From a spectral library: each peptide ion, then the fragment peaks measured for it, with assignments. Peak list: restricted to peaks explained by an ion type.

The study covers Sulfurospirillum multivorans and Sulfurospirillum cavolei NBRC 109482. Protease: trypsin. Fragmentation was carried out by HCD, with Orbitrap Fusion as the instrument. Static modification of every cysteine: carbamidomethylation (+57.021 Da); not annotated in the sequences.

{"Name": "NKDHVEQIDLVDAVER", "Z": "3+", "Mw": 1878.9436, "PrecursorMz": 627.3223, "mzs": [589.295,688.364,916.475,540.260,474.268,801.448,426.204,851.402,1079.513,723.344,175.119,1029.559,594.300,229.118,596.802,495.232,482.746,403.230,201.124,417.690,531.746,1192.598,362.175,357.177,304.162,964.486,226.119,287.135,834.375,531.255,1062.487,253.093,352.162,258.108,588.290,240.098,286.140,237.135,566.306,572.268], "intensities": [100,62,54,49,40,33,26,18,17,13,12,11,11,10,9,9,9,8,8,8,8,7,6,5,5,5,5,4,4,4,4,4,3,3,3,3,3,3,3,3], "ion": ["y5","y6","y8","b9(2+)","y4","y7","b7(2+)","b7","b9","b6","y1","y9","b5","int. VE","b10(2+)","b4","b8(2+)","y3","int. VE-CO","b7-NH3(2+)","b9-NH3(2+)","b10","b6(2+)","int. VEQ","y2","b8","b2-NH3","y2-NH3","b7-NH3","b9-H2O(2+)","b9-NH3","int. DH","int. DHV","int. EQ","b10-NH3(2+)","int. EQ-H2O","int. VDA","int. HV","a5","y5-NH3"]}
Certainty: 99%

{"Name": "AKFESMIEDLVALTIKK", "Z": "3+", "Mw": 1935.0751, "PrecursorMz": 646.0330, "mzs": [129.102,673.461,772.530,1051.478,120.081,602.424,489.340,1164.562,1129.684,200.139,868.980,1000.641,694.324,807.408,275.208,147.113,885.614,388.292,386.768,526.242,277.118,730.924,364.150,1242.768,358.161,245.077,795.446,476.251,286.176,130.086,215.139,242.186,347.208,249.123,337.234,936.451,171.113,495.191,676.313,563.283,268.165,1460.841], "intensities": [100,95,57,56,41,32,27,27,26,25,24,24,23,20,19,16,12,10,10,10,9,9,9,9,9,8,8,7,7,7,7,7,6,6,6,6,6,5,5,5,5,4], "ion": ["y1-H2O","y6","y7","b9","Imm-F","y5","y4","b10","y10","b2","y15(2+)","y9","b6","b7","y2","y1","y8","y3","y7(2+)","b9(2+)","int. FE","y13(2+)","int. FES","y11","int. IED","int. ED","y14(2+)","b4","int. ALT","y1-NH3","int. LT","int. IK","b3","int. FE-CO","y6(2+)","b8","int. VA","int. FESM","b6-H2O","b5","int. ALT-H2O","y13"]}
Certainty: 99%

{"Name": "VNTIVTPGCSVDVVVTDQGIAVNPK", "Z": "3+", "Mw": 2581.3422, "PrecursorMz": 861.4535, "mzs": [358.208,1042.554,244.165,1141.621,315.166,616.240,528.314,428.250,698.420,213.160,941.506,297.155,410.240,185.165,129.102,610.357,147.113,1240.691,826.479,214.119,527.319,978.501,341.182,628.367,509.308,457.277,511.287,978.000,201.123,809.453,215.139,411.224], "intensities": [100,77,66,58,53,53,52,44,43,43,41,38,37,33,33,32,30,29,27,27,27,26,24,21,20,20,19,17,15,15,15,14], "ion": ["y3","y10","y2","y11","b3","int. PGCSVD","y5","b4","y7","int. IV","y9","b3-H2O","b4-H2O","int. IV-CO","y1-H2O","b6-H2O","y1","y12","y8","b2","b5","y19(2+) 13C","y3-NH3","b6","b5-H2O","y4","y5-NH3","y19(2+)","int. VT","y8-NH3","int. TI","b4-NH3"]}
Certainty: 99%